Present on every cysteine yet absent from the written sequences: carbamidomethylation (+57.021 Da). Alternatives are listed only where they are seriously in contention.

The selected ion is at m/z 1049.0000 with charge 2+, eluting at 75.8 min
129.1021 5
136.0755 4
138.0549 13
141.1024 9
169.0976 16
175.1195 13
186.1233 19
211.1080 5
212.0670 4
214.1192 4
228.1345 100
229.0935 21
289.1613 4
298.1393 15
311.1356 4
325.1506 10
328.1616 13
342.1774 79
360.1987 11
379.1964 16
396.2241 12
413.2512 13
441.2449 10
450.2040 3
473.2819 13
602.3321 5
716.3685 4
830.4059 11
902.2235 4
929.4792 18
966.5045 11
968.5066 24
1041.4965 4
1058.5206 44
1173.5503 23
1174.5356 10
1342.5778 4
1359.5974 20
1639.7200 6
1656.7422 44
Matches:
1. INNVPAEGEN(deam)EVNNELANR: very strong, 99%
Modified residues: deamidation on N10
Molecular formula: C85H137N27O35
Monoisotopic mass: 2095.9770 Da
Precursor error: +4.0 ppm
Intensity explained: 80%
Protein's organism: Homo sapiens
Residues the ladder does not order: I1-N2, P5-E9
Peak assignments: 141.1024 -> int PA-CO, 169.0976 -> int PA, 175.1195 -> y1, 186.1233 -> int NV-CO, 211.1080 -> b2-NH3, 214.1192 -> int NV, 228.1345 -> b2, 229.0935 -> int NN, 289.1613 -> y2, 298.1393 -> int PAE, 325.1506 -> b3-NH3, 328.1616 -> int NNV, 342.1774 -> b3, 360.1987 -> y3, 413.2512 -> a4, 441.2449 -> b4, 473.2819 -> y4, 602.3321 -> y5, 716.3685 -> y6, 830.4059 -> y7, 929.4792 -> y8, 1041.4965 -> y9-NH3, 1058.5206 -> y9, 1173.5503 -> y10, 1342.5778 -> y12-NH3, 1639.7200 -> y15-NH3, 1656.7422 -> y15

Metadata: Taxonomy: Homo sapiens. Sample details: material: peripheral blood mononuclear cells; treatment: inflammatory stimulation; extract: cytoplasmic protein fraction; method: Q Exactive, shotgun LC-MS/MS. Cleaved with trypsin. Peptides were fragmented with HCD.